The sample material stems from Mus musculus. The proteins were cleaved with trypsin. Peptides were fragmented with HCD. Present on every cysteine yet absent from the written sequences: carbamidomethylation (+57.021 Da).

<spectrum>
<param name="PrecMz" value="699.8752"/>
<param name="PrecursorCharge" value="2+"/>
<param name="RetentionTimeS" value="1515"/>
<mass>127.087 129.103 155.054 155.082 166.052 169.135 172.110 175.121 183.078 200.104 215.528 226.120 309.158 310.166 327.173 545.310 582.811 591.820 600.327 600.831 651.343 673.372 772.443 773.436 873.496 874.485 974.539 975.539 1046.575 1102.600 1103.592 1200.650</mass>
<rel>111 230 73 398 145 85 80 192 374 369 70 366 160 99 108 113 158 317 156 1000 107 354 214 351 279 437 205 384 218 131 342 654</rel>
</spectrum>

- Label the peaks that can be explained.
  y1 175.121 | y4 545.310 | y5 673.372 | y6 772.443 | y7 873.496 | y8 974.539 | y10 1102.600 | y11 2+ 600.327 | b2 200.104 | y11-NH3 2+ 591.820 | b2-NH3 183.078 | a2 172.110 | int. PGA 226.120 | int. PGAT 327.173

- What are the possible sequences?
  AQPGATTVQEQLR
Estimated confidence: almost certain

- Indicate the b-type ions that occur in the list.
  b2.